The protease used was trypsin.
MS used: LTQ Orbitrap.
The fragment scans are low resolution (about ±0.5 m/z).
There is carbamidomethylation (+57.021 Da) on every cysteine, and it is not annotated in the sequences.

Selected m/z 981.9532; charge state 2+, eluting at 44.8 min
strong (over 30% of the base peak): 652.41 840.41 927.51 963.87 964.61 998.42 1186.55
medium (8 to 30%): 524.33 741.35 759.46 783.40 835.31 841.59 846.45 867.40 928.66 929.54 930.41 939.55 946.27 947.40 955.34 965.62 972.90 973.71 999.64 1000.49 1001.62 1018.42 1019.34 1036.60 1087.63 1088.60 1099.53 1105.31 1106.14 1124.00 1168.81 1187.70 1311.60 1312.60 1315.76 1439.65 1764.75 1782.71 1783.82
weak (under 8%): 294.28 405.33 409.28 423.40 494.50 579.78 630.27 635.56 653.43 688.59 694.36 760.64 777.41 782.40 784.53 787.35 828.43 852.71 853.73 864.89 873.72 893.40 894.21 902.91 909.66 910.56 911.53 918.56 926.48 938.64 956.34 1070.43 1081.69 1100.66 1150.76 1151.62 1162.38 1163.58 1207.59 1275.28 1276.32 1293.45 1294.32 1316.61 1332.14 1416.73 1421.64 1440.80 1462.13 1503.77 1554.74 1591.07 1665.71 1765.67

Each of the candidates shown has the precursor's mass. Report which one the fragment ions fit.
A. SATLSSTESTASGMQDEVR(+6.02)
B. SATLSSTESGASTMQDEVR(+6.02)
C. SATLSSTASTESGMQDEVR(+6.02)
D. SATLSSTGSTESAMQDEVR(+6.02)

A (SATLSSTESTASGMQDEVR(+6.02)). Count the b and y ions that match: 25 for A, 19 for B, 19 for C and 18 for D.

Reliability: near certain, 99%
Annotation: y3 = 409.28 | y4 = 524.33 | b7-18 = 630.27 | y5 = 652.41 | y5 13C = 653.43 | b8-18 = 759.46 | b8-18 13C = 760.64 | b8 = 777.41 | y6 = 783.40 | y6 13C = 784.53 | y7 = 840.41 | y7 13C = 841.59 | b9-18 = 846.45 | y17(2+) = 902.91 | y8 = 927.51 | y8 13C = 928.66 | y18(2+) = 938.64 | b10-18 = 947.40 | precursor-18(2+) = 972.90 | y9 = 998.42 | b11-18 = 1018.42 | b11-18 13C = 1019.34 | b11 = 1036.60 | y10 = 1099.53 | y10 13C = 1100.66 | y11 = 1186.55 | y11 13C = 1187.70 | b14 = 1311.60 | b14 13C = 1312.60 | y12 = 1315.76 | y12 13C = 1316.61 | y13 = 1416.73 | b15-18 = 1421.64 | b15 = 1439.65 | b15 13C = 1440.80 | y14 = 1503.77 | b16 = 1554.74 | b17-18 = 1665.71 | b18-18 = 1764.75 | b18 = 1782.71 | b18 13C = 1783.82